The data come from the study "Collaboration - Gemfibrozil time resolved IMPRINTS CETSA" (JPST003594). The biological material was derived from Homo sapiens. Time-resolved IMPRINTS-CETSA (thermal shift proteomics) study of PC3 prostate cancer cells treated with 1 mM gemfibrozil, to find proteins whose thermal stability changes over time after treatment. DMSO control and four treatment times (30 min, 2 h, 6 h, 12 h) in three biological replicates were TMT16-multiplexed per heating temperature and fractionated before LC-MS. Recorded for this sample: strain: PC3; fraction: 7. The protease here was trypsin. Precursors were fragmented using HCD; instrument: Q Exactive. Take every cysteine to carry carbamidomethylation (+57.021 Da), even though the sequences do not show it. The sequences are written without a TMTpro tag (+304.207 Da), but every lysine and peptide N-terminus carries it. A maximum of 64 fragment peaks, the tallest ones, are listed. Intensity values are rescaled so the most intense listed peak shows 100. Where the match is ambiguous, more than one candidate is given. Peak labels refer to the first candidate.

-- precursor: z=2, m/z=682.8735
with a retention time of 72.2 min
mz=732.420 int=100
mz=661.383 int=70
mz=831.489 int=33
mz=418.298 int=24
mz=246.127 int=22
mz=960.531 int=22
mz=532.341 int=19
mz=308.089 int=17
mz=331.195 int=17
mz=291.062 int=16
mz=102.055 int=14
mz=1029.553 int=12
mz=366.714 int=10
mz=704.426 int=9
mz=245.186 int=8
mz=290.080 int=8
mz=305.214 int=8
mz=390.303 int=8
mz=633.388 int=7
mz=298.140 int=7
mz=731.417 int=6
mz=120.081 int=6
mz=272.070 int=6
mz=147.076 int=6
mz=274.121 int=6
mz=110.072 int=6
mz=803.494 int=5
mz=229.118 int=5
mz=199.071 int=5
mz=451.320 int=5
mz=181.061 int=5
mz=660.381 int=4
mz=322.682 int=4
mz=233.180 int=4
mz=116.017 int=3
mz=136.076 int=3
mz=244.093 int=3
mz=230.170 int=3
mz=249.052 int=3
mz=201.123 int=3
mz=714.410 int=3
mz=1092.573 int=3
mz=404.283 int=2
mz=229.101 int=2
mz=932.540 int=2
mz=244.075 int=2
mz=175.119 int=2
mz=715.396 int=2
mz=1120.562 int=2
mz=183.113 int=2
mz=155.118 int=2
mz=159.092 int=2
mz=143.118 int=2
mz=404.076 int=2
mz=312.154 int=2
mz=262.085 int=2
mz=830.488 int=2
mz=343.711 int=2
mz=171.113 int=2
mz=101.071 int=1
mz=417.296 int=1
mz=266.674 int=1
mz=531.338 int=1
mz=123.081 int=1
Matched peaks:
732.420: b4
661.383: b3
831.489: b5
418.298: b1
246.127: int. CL-CO
960.531: b6
532.341: b2
102.055: imm. E
704.426: a4
245.186: y2
290.080: int. EC
305.214: whole tag
390.303: a1
633.388: a3
272.070: int. EC-H2O
274.121: int. CL
803.494: a5
229.118: int. VE
244.093: int. NE
201.123: int. VE-CO
714.410: b4-H2O
1092.573: a7
932.540: a6
715.396: b4-NH3
1120.562: b7
143.118: int. AV-CO
262.085: int. EC-CO
171.113: int. AV
Peptide: INEAVECLL (prob. 0.99)
Elemental formula: C53[13C]7H102N12[15N]2O19S
Calculated mass: 1363.7342 Da
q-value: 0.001
Neutral mass: 1363.732 Da
Order not fixed by the main ion series: none